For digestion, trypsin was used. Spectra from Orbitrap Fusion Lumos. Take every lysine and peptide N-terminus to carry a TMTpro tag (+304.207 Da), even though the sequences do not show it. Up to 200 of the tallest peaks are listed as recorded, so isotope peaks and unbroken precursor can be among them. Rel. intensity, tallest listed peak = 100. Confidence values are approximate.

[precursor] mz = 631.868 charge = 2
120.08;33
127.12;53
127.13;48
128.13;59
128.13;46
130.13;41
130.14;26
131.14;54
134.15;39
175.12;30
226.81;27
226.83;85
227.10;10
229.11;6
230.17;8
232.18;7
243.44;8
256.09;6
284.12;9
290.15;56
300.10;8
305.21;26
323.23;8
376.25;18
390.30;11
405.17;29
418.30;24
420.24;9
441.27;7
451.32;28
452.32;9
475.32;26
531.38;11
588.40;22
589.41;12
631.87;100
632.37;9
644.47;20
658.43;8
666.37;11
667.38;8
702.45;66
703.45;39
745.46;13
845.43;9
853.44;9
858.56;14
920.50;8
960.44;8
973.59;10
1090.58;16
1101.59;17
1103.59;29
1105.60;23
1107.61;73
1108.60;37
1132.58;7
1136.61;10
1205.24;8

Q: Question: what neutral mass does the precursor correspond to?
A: That works out to 1261.721 Da: (m/z − 1.00728) × 2.

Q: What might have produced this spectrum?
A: {"ILLVDDDR": "very strong"}

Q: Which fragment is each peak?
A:
127.12 reporter
127.13 reporter
128.13 reporter
128.13 reporter
130.13 reporter
130.14 reporter
131.14 reporter
134.15 reporter
175.12 y1
290.15 y2
305.21 whole tag
390.30 a1
405.17 y3
418.30 b1
531.38 b2
631.87 parent^2
632.37 parent^2 isotope
644.47 b3
845.43 y7
858.56 b5
973.59 b6

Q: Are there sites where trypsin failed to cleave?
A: Count: 0.